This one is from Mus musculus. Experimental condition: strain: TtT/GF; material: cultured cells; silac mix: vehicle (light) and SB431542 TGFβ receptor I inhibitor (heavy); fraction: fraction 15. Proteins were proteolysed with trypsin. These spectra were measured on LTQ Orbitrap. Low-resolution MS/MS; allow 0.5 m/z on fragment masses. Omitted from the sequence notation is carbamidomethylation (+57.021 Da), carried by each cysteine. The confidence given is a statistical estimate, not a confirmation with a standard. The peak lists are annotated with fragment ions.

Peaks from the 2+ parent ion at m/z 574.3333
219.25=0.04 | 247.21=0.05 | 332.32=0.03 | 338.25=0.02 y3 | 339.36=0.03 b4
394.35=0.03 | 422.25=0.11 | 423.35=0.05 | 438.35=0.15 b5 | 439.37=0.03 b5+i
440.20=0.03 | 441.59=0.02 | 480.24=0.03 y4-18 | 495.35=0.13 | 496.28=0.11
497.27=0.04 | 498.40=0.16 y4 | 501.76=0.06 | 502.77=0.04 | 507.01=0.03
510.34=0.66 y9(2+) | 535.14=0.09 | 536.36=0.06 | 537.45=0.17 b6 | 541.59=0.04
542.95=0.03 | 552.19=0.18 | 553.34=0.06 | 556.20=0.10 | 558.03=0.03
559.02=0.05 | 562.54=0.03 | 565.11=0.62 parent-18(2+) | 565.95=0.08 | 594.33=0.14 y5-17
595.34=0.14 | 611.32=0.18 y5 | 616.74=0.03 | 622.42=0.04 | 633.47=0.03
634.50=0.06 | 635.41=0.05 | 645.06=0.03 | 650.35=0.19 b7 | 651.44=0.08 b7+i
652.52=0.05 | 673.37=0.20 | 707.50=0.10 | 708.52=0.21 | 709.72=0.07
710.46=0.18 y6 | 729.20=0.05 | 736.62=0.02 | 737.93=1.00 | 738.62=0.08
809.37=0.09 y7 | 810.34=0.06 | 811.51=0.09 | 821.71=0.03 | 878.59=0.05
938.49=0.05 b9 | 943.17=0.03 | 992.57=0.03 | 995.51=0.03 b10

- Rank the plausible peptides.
  GAPLVVICQGK(+6)
ID confidence: 99%
Close rivals: nothing close

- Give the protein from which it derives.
  Dihydropyrimidinase-related protein 3 (Dpysl3, Q62188), residues 441 to 451.